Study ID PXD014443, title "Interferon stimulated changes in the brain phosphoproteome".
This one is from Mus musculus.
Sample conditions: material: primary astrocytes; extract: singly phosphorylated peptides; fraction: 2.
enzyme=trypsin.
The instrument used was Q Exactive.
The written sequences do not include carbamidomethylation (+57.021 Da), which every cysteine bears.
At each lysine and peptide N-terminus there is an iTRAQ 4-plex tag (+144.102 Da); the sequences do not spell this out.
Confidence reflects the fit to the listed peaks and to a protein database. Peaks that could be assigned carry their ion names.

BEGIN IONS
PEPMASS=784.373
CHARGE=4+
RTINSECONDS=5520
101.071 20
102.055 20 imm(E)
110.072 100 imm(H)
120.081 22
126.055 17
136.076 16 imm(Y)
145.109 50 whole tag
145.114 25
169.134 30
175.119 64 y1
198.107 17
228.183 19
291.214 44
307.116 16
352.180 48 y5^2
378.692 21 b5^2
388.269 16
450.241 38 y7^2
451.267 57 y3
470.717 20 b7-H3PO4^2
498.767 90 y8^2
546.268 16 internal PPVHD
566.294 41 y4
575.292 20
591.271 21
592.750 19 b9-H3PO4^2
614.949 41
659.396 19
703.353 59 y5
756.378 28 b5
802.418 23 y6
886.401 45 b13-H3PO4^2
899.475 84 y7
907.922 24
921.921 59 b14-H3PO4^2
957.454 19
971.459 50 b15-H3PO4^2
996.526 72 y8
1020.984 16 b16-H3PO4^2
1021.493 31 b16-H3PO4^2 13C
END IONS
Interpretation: RPNEDS[Phospho]DEDEEKGAVVPPVHDIYR
Posterior probability: 99%
Mods: phosphorylation on S6
Molecular formula: C125[13C]6H205N36[15N]2O49P
Monoisotopic mass: 3133.4597 Da
Share of listed intensity explained: 74%
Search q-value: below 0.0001
Observed mass: 3133.463 Da
Order not fixed by the main ion series: R1-D5, S6-V16, I22-Y23